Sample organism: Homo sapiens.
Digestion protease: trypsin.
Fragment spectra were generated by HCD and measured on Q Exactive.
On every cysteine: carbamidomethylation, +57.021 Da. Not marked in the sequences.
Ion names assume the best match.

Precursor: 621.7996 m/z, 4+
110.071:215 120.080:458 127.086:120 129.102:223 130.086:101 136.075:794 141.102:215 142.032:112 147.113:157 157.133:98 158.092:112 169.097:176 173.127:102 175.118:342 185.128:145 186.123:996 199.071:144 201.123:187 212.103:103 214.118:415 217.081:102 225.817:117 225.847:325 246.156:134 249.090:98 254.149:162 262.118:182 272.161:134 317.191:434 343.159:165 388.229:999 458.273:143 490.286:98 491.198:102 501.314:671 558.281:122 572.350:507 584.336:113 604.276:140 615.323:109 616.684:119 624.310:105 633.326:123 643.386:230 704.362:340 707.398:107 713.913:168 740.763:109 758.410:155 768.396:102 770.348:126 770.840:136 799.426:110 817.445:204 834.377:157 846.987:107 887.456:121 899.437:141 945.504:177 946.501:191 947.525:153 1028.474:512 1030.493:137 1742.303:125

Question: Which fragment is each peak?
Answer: 175.12: y1 +R | 246.16: y2 +A | 317.19: y3 +A | 388.23: y4 +A | 501.31: y5 +L | 572.35: y6 +A | 643.39: y7 +A | 758.41: y8 +D | 887.46: y9 +E | 770.35: y15^2+ | 834.38: y16^2+ +Q | 201.12: b2 +LS | 272.16: b3 +A | 633.33: b6 +ITM[+15.9949] | 704.36: b7 +A | 817.45: b8 +L | 945.50: b9 +Q | 158.09: y1-NH3 | 254.15: b3-H2O | 173.13: a2 | 157.13: internal-AI-CO | 185.13: internal-AI | 199.07: internal-SE-H2O | 214.12: internal-AAA | 217.08: internal-SE | 249.09: internal-TM[+15.9949] | 136.08: Imm-Y | 946.50: b9 isotope

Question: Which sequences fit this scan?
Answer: LSAITM[+15.9949]ALQYGSESEEDAALAAAR (0.99)

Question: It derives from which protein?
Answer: Protein polybromo-1 (PBRM1, Q86U86), residues 342 to 365.